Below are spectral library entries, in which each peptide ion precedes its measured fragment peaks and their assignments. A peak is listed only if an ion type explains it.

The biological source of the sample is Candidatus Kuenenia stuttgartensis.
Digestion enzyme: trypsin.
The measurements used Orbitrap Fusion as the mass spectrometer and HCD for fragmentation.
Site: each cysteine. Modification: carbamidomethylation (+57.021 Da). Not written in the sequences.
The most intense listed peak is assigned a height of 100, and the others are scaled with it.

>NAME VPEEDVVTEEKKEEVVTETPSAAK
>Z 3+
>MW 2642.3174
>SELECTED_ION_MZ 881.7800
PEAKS
1388.733:10 [y13] 1272.636:18 [y23++] 1260.638:21 [y12] 1224.110:34 [y22++] 1215.608:11 [y22-NH3++]
1159.589:26 [y21++] 1131.595:17 [y11] 1095.068:21 [y20++] 1037.556:16 [y19++] 1002.552:22 [y10]
988.020:34 [y18++] 938.485:30 [y17++] 920.469:11 [b16++] 903.483:45 [y9] 870.936:25 [b15++]
848.761:100 [y23+++] 821.401:26 [b14++] 804.414:53 [y8] 768.382:12 [b7] 758.919:8 [y14++]
703.366:12 [y7] 694.870:13 [y13++] 669.313:28 [b6] 641.317:7 [a6] 574.322:19 [y6]
570.244:37 [b5] 542.248:8 [a5] 473.274:32 [y5] 471.175:26 [internal PEED] 455.215:7 [b4]
443.216:10 [internal EDVV] 356.147:16 [internal PEE] 326.173:8 [b3] 227.104:21 [internal PE] 199.109:9 [internal TP]
197.130:15 [b2] 169.134:16 [a2] 129.103:15 [y1-H2O]
Certainty: 99%

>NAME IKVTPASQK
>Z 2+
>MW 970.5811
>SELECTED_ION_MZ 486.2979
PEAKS
858.509:8 [y8] 730.413:80 [y7] 712.403:9 [y7-H2O] 631.344:41 [y6] 613.333:4 [y6-H2O]
530.296:58 [y5] 513.270:2 [y5-NH3] 512.285:5 [y5-H2O] 477.295:1 [parent-H2O++] 442.305:2 [b4]
433.243:2 [y4] 429.758:26 [y8++] 421.244:4 [y8-NH3++] 420.753:3 [y8-H2O++] 384.190:5 [internal PASQ]
362.205:11 [y3] 341.256:9 [b3] 329.220:2 [internal KVT] 323.246:2 [b3-H2O] 275.173:3 [y2]
258.146:4 [y2-NH3] 257.162:2 [y2-H2O] 256.131:1 [internal PAS] 242.188:17 [b2] 228.172:2 [internal KV]
225.161:2 [b2-NH3] 216.099:1 [internal SQ] 201.124:1 [internal VT] 169.098:1 [internal PA] 147.114:4 [y1]
130.087:2 [y1-NH3] 129.103:100 [y1-H2O]
Certainty: 99%

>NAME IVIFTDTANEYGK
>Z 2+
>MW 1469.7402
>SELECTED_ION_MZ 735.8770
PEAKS
1357.670:6 [y12] 1258.601:55 [y11] 1240.589:6 [y11-H2O] 1145.517:82 [y10] 1127.506:10 [y10-H2O]
998.448:78 [y9] 980.437:7 [y9-H2O] 897.400:29 [y8] 782.372:25 [y7] 681.324:12 [y6]
620.800:6 [y11-H2O++] 610.287:14 [y5] 564.257:9 [y10-H2O++] 496.243:8 [y4] 367.200:16 [y3]
362.209:4 [internal IFT] 360.230:3 [internal VIF] 344.199:3 [internal IFT-H2O] 326.246:18 [b3] 261.161:12 [internal IF]
249.125:4 [internal FT] 233.166:22 [internal IF-CO] 221.130:4 [internal FT-CO] 213.161:100 [b2] 204.135:8 [y2]
185.166:83 [a2] 147.114:6 [y1] 136.077:3 [Imm-Y] 129.103:8 [y1-H2O] 120.082:18 [Imm-F]
Certainty: 99%

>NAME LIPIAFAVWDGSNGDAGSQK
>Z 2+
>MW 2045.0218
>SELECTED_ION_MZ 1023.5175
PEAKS
1819.868:7 [y18] 1609.732:20 [y16] 1538.694:24 [y15] 1391.624:33 [y14] 1320.587:51 [y13]
1221.519:100 [y12] 1204.494:9 [y12-NH3] 1203.508:7 [y12-H2O] 1035.439:48 [y11] 920.411:54 [y10]
910.439:16 [y18++] 863.390:10 [y9] 776.358:9 [y8] 726.459:8 [b7] 662.314:11 [y7]
599.358:36 [internal PIAFAV] 500.289:43 [internal PIAFA] 490.264:29 [y5] 429.251:25 [internal PIAF] 419.227:11 [y4]
395.267:13 [internal IPIA] 389.220:10 [internal AFAV] 324.229:7 [b3] 290.151:9 [internal AFA] 282.183:50 [internal PIA]
211.145:28 [internal IP] 199.182:16 [a2] 183.150:32 [internal IP-CO]
Certainty: 99%